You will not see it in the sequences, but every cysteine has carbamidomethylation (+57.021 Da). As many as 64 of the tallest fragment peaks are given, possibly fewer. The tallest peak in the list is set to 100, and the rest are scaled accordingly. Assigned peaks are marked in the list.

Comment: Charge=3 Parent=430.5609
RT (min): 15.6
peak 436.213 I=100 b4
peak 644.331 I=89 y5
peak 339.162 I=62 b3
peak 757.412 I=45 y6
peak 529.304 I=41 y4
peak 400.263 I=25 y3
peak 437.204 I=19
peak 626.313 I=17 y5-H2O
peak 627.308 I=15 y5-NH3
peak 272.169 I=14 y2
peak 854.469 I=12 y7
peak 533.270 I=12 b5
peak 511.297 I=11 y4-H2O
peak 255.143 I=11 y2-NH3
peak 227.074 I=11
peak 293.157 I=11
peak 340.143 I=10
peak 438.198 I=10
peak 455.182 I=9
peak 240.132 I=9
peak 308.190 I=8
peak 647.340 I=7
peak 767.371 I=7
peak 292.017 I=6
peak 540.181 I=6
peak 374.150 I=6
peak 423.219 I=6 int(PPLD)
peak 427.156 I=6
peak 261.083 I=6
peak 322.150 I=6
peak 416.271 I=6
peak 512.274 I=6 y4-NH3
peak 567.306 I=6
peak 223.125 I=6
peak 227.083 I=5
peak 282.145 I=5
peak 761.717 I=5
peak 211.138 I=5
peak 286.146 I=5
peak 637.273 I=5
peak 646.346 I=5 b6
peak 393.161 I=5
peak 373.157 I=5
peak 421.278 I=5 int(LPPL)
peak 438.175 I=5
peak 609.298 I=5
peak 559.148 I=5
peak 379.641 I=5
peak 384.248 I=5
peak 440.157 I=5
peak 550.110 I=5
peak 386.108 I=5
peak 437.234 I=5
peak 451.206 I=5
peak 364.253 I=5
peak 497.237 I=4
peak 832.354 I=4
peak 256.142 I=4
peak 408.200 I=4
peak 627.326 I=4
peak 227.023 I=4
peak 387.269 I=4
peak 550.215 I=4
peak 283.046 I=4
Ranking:
- QD(-18.01)LPPLDEKPR - highly likely, 85%
Modified residues: dehydration on D2
Formula: C57H92N16O18
Error: -12.9 ppm
Bonds covered: 7 of 10
Precursor neutral mass: 1288.661 Da
Order not shown by the fragments: Q1-L3, P10-R11

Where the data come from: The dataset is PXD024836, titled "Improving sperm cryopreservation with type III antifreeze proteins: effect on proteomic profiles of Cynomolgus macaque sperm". The protease used was trypsin. MS instrument: timsTOF Pro.